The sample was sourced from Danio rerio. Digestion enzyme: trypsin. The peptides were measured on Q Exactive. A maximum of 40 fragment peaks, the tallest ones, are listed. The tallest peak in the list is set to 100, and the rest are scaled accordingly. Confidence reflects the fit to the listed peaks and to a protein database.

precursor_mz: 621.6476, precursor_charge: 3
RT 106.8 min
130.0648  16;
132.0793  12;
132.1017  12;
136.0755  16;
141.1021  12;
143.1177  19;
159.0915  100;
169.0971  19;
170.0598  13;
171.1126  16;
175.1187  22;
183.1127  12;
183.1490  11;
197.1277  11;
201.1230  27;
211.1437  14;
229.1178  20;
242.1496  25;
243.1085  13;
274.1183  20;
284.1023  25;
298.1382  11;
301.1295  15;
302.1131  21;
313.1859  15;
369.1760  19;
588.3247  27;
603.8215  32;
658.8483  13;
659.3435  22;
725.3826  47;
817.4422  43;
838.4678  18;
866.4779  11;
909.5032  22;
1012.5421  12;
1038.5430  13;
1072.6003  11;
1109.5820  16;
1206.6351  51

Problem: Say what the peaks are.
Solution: 141.1021: int. PA-28; 159.0915: immonium W; 169.0971: int. PA; 175.1187: y1; 201.1230: a2; 229.1178: b2; 243.1085: int. NQ; 274.1183: int. DW-28; 298.1382: int. PAE; 301.1295: int. WN; 302.1131: int. DW; 369.1760: int. PAEA; 588.3247: y4; 603.8215: y10^2; 658.8483: y11-18^2; 659.3435: y11-17^2; 725.3826: y5; 838.4678: y6; 909.5032: y7; 1038.5430: y8; 1109.5820: y9; 1206.6351: y10

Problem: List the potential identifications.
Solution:
- IDWNQPAEAIHNWIR - confident